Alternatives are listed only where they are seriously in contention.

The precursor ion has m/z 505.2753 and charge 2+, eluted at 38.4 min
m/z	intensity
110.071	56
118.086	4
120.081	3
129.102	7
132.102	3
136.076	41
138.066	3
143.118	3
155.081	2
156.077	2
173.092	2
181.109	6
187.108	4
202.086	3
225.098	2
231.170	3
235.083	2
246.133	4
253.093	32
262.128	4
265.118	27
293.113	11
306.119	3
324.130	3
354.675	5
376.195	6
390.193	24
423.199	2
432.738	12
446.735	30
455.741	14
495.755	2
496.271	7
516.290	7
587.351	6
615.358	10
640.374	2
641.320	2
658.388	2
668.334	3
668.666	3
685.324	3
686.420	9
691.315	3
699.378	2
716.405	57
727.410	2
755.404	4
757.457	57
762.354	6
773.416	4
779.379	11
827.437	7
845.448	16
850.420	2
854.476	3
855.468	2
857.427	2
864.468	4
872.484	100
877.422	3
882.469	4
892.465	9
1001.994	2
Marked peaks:
118.086 y1
231.170 y2
587.351 y5
686.420 y6
757.457 y7
872.484 y8
253.093 b2
324.130 b3
423.199 b4
354.675 b6^2+
779.379 b7
390.193 b7^2+
892.465 b8
446.735 b8^2+
854.476 y8-H2O
235.083 b2-H2O
306.119 b3-H2O
691.315 b6-NH3
762.354 b7-NH3
225.098 a2
864.468 a8
496.271 prec-H2O^2+
110.071 imm H
Likeliest peptide: HDAVREALV
Match probability: 99%
Modified residues: none | Mass error: +0.8 ppm | Matched intensity: 56%

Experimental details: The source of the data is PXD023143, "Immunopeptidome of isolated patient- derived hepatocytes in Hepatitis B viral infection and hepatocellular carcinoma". Sample: Homo sapiens. Recorded for this sample: extract: HLA-I bound peptides (immunoprecipitation). The peptides under study were measured in the absence of a protease digestion step. Tandem mass spectra were obtained on Orbitrap Fusion Lumos by means of HCD fragmentation.